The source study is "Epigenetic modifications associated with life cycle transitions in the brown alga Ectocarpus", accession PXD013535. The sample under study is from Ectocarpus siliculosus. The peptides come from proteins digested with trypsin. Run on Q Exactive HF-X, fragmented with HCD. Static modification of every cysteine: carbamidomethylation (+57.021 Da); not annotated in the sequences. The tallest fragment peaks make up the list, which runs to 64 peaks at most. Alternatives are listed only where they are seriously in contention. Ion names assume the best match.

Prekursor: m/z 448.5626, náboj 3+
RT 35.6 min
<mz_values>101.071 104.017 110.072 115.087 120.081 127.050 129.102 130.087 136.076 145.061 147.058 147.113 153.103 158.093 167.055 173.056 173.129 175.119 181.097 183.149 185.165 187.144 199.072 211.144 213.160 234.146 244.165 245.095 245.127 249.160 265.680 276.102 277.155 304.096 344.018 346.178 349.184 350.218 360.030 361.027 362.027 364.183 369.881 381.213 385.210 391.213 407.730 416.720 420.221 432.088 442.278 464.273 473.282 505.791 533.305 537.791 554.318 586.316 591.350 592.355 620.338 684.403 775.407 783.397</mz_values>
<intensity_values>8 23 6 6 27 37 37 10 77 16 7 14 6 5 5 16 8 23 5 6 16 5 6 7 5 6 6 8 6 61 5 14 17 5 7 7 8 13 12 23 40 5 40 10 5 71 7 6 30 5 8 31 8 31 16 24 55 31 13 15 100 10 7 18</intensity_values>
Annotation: 175.119 = y1 +R, 442.278 = y4 +PLG, 350.218 = y6^2 +RT, 407.730 = y7^2 +D, 464.273 = y8^2 +I, 537.791 = y9^2 +M(+15.99), 586.316 = y10^2 +P, 391.213 = y10^3, 173.056 = b2 +GD, 158.093 = y1-17, 505.791 = y9-64^2, 554.318 = y10-64^2, 145.061 = a2
Best hit: GDPM(+15.99)IDRTPLGR, 90%
PTMs: oxidation on M4
Formula: C55H94N18O19S
Calculated monoisotopic mass: 1342.6663 Da
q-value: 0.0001
Order not fixed by the main ion series: G1-D2, R7-T8, P9-G11
Apparently also in the isolation window: LYSIASSR, charge 2, m/z 448.75; its peaks: 277.155 = b2, 349.184 = y3, 420.221 = y4, 533.305 = y5, 620.338 = y6, 783.397 = y7